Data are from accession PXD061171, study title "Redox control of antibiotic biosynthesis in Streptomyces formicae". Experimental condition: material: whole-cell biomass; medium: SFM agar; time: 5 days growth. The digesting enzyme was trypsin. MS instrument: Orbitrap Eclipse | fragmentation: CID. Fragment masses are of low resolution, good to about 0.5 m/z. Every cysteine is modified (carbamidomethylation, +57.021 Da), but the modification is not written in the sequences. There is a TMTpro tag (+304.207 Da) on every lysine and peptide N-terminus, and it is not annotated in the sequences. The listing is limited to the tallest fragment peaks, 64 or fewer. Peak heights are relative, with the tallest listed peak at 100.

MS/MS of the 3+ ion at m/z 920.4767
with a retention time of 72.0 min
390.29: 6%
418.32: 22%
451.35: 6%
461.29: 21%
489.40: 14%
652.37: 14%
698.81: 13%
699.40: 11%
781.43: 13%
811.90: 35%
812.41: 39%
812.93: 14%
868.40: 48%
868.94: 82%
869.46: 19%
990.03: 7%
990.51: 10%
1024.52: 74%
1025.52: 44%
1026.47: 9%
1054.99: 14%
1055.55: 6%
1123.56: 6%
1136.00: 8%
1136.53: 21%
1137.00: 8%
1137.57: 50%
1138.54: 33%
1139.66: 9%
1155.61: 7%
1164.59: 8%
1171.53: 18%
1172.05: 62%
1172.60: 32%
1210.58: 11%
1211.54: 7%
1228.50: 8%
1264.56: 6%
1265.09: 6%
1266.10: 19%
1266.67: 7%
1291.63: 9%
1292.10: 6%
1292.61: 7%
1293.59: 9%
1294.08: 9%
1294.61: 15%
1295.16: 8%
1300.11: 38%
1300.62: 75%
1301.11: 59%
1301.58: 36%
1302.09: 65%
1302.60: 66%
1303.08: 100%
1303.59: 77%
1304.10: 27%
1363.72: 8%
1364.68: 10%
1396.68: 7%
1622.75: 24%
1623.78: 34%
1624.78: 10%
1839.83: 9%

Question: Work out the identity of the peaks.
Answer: 451.35: y1 +K | 1123.56: y7 | 1210.58: y8 +S | 1396.68: y9 +W | 698.81: y9^2+ | 1622.75: y11 +PE | 812.41: y11^2+ | 868.94: y12^2+ +I | 990.03: y14^2+ +QD | 1054.99: y15^2+ +E | 1136.53: y16^2+ +Y | 1172.05: y17^2+ +A | 418.32: b1 +I | 489.40: b2 +A | 652.37: b3 +Y | 781.43: b4 +E | 1024.52: b6 +QD | 1137.57: b7 +I | 1363.72: b9 +PE | 390.29: a1 | 461.29: a2 or y5^2+ | 1025.52: b6 M+1 | 1138.54: b7 M+1 | 1211.54: y8 M+1

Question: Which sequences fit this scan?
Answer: IAYEQDIPEWSSDEANRK
Reliability: 99%